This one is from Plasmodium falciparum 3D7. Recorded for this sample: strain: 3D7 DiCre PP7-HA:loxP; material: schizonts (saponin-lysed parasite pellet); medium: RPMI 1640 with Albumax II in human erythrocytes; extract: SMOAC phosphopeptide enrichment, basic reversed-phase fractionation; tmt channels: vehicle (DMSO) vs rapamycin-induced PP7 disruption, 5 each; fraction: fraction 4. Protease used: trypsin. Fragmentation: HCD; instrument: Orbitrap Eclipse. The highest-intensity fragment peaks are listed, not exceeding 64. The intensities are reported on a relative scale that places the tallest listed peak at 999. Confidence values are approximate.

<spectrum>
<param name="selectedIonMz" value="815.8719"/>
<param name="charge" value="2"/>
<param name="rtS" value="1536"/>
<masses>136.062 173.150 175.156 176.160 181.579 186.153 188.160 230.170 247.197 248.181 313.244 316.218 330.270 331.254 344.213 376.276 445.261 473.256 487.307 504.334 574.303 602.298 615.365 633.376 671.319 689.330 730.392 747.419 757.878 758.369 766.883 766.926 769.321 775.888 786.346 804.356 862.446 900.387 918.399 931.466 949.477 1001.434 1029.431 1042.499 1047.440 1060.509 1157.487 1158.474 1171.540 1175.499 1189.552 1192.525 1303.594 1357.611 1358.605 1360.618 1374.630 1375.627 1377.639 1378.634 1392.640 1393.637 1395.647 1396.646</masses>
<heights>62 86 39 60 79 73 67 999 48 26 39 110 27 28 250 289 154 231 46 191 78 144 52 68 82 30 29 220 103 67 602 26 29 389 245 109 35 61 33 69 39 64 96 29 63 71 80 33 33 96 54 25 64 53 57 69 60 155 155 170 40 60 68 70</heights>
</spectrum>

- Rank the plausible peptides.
  (tmt)-NEES(ph)DNEQK(tmt)
Assignment confidence: near certain
Runners-up: none close

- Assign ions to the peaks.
  y1 (376.276), y2 (504.334), y3 (633.376), y4 (747.419), y5 (862.446), b1 (344.213), b2 (473.256), b3 (602.298), y2-NH3 (487.307), y3-H2O (615.365), y4-NH3 (730.392), y6-H3PO4 (931.466), y7-H3PO4 (1060.509), y8-H3PO4 (1189.552), b4-H3PO4 (671.319), b5-H3PO4 (786.346), b6-H3PO4 (900.387), b8-H3PO4 (1157.487), a1 (316.218), a2 (445.261), a3 (574.303), parent-H3PO4(2+) (766.883), cleaved tag (230.170)